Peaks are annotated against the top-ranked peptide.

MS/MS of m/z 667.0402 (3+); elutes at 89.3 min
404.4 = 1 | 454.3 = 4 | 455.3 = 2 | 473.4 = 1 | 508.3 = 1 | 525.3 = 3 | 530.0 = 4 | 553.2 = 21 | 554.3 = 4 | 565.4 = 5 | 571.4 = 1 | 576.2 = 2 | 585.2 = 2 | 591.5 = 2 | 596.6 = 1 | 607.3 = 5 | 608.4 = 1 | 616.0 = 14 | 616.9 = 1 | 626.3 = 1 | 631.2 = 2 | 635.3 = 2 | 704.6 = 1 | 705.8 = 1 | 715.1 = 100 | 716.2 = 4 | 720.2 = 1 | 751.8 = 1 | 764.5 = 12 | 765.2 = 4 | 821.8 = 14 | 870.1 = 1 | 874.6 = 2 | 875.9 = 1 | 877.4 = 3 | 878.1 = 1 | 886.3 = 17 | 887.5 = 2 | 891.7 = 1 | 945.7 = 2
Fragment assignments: y6 = 576.2, y11^2+ = 530.0, y12^2+ +A = 565.4, y13^2+ +T = 616.0, y15^2+ +VV = 715.1, y16^2+ +V = 764.5, y17^2+ +N = 821.8, y18^2+ +E = 886.3, b4-H2O = 454.3, b5-H2O = 553.2
Leading candidate: EVENVVVTALAGLKGDLSGK [confident]
Formula: C87H151N23O30; Precursor error: -0.5 ppm; Share of listed intensity explained: 77%; Backbone bonds with an ion: 8 of 19; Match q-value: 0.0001; Protein: Creatine kinase S-type, mitochondrial (CKMT2, P11009); Residues: 187-206; Taxon: Gallus gallus; Order not shown by the fragments: E1-V2, L10-K14, G15-K20

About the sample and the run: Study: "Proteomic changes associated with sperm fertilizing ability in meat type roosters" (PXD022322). Sample origin: Gallus gallus. Experimental condition: material: spermatozoa. Proteolysis was carried out with trypsin. Tandem mass spectra were obtained on LTQ Orbitrap Velos. The fragment scans are low resolution (about ±0.5 m/z).